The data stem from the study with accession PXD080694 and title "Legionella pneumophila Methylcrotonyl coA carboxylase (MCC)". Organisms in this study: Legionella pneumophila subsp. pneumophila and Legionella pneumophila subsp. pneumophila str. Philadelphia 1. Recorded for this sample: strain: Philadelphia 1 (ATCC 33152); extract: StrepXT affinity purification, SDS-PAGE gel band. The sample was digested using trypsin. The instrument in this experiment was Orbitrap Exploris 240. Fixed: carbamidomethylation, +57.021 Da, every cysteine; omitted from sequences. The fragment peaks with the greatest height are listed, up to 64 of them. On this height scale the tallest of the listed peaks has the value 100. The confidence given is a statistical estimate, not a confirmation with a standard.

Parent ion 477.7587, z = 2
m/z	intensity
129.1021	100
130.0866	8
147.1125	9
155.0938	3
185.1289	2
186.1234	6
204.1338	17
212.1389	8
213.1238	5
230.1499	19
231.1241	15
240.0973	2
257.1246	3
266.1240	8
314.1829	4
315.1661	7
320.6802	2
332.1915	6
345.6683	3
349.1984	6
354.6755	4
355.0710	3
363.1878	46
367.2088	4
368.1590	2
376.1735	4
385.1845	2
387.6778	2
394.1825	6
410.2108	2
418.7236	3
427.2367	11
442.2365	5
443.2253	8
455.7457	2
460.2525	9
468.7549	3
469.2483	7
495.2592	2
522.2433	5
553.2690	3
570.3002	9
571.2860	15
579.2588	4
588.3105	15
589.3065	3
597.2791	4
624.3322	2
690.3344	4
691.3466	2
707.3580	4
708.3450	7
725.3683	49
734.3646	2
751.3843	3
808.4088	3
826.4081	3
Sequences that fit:
1. TKHQQQGK (near certain, 99%)
Elemental formula: C39H67N15O13; Bond coverage: 7 of 7; Source protein: Propionyl CoA carboxylase beta subunit (lpg1827, Q5ZUH1); Protein positions: 46-53; Neutral mass: 953.503 Da; Residues the ladder does not order: none
Fragment ions: 147.1125 (y(1)), 204.1338 (y(2)), 332.1915 (y(3)), 460.2525 (y(4)), 588.3105 (y(5)), 725.3683 (y(6)), 363.1878 (y(6)++), 427.2367 (y(7)++), 230.1499 (b(2)), 367.2088 (b(3)), 751.3843 (b(6)), 808.4088 (b(7)), 129.1021 (y(1)-H2O), 130.0866 (y(1)-NH3), 186.1234 (y(2)-H2O), 314.1829 (y(3)-H2O), 315.1661 (y(3)-NH3), 443.2253 (y(4)-NH3), 571.2860 (y(5)-NH3), 708.3450 (y(6)-NH3), 354.6755 (y(6)-NH3++), 418.7236 (y(7)-NH3++), 212.1389 (b(2)-H2O), 213.1238 (b(2)-NH3), 349.1984 (b(3)-H2O), 734.3646 (b(6)-NH3), 468.7549 (p-H2O++), 469.2483 (p-NH3++), 257.1246 (internal-QQ), 266.1240 (internal-HQ), 385.1845 (internal-QQQ), 394.1825 (internal-HQQ), 522.2433 (internal-HQQQ)